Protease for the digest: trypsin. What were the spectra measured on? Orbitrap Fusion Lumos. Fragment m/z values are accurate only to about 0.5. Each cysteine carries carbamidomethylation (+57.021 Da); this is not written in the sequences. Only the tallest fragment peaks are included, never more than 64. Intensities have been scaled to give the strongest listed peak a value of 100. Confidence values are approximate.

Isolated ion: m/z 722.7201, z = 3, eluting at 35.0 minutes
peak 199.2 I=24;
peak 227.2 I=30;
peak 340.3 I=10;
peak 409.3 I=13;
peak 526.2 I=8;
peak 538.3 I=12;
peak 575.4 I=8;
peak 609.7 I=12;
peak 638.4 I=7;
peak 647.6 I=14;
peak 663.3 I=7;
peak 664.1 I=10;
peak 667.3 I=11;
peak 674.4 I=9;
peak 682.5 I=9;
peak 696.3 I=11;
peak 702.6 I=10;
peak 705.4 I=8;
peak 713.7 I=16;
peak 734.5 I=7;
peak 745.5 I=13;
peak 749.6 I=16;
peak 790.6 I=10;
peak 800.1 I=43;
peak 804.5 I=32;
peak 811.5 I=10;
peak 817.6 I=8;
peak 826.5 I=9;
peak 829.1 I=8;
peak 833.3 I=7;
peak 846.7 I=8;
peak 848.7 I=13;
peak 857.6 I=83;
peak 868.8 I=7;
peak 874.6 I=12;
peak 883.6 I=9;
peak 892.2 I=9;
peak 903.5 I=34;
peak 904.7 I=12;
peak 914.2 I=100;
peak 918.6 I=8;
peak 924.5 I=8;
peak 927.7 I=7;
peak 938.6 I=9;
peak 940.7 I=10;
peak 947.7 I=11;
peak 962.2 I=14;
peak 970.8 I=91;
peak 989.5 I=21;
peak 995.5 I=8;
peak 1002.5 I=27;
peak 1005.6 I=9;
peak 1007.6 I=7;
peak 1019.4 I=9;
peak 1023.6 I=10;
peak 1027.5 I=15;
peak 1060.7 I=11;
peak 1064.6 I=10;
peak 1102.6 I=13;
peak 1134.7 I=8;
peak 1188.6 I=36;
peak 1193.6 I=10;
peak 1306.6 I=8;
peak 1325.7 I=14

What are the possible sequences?
LLILDTATHWVVHEEPHR (99%)

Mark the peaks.
y15^2+ 914.2, y16^2+ 970.8, y14^2+ 857.6, y13^2+ 800.1, y9 1188.6, y7 903.5, y6 804.5, b2 227.2, y8 1002.5, a2 199.2, y12^2+ 749.6, y10 1325.7, y16^3+ 647.6, y3 409.3, y4 538.3, y7 M+1 904.7, y5 667.3, b3 340.3, y10^2+ 663.3

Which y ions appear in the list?
y3, y4, y5, y6, y7, y8, y9, y10, y12, y13, y14, y15 and y16.

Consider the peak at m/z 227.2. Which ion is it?
The ion at m/z 227.2 is b2, corresponding to the first 2 residues (LL), charge 1+.